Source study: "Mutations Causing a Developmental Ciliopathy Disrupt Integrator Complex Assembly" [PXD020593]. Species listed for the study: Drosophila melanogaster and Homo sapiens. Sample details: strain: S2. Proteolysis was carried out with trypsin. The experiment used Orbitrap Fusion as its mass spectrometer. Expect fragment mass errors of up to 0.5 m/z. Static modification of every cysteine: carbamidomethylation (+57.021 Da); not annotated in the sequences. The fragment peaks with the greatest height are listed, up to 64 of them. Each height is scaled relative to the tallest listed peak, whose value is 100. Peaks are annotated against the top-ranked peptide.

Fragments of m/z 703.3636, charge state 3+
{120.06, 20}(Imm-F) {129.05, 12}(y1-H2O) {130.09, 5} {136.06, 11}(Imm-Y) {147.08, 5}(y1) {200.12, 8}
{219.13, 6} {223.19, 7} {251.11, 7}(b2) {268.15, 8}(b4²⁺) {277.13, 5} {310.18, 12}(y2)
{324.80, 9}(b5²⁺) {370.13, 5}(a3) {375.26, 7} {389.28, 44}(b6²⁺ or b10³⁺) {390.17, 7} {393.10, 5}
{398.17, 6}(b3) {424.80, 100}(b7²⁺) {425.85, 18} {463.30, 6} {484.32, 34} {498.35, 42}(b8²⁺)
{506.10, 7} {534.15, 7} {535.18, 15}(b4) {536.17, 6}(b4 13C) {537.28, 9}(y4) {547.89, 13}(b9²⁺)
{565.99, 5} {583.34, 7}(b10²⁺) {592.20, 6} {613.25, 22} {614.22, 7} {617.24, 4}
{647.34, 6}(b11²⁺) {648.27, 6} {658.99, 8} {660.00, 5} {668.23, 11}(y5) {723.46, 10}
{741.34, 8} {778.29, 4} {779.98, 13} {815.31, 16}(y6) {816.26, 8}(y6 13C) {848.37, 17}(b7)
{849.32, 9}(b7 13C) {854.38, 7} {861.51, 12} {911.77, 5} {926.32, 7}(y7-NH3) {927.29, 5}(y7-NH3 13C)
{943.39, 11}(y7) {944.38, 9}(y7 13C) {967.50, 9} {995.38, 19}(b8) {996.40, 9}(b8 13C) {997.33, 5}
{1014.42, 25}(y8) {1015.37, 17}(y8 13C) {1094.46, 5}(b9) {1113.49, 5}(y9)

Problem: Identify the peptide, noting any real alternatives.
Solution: {"HIFHLEAFVAQFMNIYK": "very high"}

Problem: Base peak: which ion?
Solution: m/z 424.80 = b7²⁺; the first 7 residues (HIFHLEA), charge 2+.

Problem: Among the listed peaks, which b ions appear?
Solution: b2, b3, b4, b5, b7, b8, b9, b10 and b11.

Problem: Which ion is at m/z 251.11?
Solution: The signal at m/z 251.11 is annotated b2: the first 2 residues (HI), charge 1+.

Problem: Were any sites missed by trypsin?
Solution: Missed sites: 0.